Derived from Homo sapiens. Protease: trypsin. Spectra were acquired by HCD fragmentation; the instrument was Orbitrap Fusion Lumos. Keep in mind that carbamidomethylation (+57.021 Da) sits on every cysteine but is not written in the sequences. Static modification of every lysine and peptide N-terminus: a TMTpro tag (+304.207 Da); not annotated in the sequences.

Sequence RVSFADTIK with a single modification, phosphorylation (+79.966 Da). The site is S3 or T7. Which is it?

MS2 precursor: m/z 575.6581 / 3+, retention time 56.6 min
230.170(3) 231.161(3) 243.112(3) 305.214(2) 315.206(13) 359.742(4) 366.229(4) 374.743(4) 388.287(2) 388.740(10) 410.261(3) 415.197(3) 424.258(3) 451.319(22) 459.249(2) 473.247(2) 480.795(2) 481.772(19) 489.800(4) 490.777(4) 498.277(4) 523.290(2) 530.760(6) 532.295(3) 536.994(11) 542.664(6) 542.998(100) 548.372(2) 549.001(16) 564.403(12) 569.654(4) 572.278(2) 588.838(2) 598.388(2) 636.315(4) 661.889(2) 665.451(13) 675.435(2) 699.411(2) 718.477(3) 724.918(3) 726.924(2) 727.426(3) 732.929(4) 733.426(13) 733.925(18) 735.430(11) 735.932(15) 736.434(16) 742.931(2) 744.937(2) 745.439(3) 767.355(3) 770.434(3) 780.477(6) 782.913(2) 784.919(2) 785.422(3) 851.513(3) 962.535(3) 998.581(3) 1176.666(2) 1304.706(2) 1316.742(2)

Fits S3, not T7: b6²⁺ at 530.760, y3 at 665.451 and y4 at 780.477. Modification site S3, peptide RVS(ph)FADTIK.

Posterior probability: 99%
Peak labels: 451.319 y1; 564.403 y2; 665.451 y3; 780.477 y4; 851.513 y5; 998.581 y6; 231.161 b1²⁺; 473.247 b5²⁺; 530.760 b6²⁺; 315.206 b3-H3PO4²⁺; 388.740 b4-H3PO4²⁺; 424.258 b5-H3PO4²⁺; 962.535 b6-H3PO4; 481.772 b6-H3PO4²⁺; 532.295 b7-H3PO4²⁺; 572.278 b7-H2O²⁺; 1176.666 b8-H3PO4; 588.838 b8-H3PO4²⁺; 542.998 prec-H3PO4³⁺; 569.654 prec-H2O³⁺; 305.214 tag ion